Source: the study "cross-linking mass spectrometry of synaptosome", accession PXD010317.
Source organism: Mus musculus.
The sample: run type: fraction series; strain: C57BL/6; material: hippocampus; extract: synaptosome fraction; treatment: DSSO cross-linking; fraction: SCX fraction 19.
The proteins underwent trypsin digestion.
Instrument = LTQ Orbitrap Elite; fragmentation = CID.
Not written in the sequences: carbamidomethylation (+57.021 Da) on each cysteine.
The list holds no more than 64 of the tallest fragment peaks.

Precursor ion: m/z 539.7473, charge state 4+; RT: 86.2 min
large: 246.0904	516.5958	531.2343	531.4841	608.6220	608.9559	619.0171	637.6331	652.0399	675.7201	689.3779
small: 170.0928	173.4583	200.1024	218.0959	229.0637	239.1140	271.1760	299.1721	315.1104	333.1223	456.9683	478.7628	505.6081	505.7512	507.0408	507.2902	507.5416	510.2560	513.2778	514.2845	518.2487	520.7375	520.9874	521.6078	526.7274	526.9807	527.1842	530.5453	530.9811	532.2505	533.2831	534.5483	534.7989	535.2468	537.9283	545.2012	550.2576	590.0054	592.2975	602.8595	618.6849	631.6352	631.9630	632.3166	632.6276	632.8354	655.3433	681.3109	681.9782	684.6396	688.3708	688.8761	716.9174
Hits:
  NMSPDLRQDFNM[Oxidation]MEQRK: 45%
  NMSPDLRQDFNMM[Oxidation]EQRK: 45%
Source protein: Gamma-adducin (Add3, Q9QYB5)
Species: Mus musculus
Observed mass: 2154.960 Da
What each peak is, assuming the first:
218.0959 → a2
229.0637 → b2-NH3
246.0904 → b2
315.1104 → b3-H2O
333.1223 → b3
513.2778 → internal DLRQ
535.2468 → p-H2O++++
537.9283 → y12+++
545.2012 → b5
550.2576 → y8++
608.6220 → y14+++
608.9559 → y14+++ M+1
637.6331 → y15+++
681.3109 → y16+++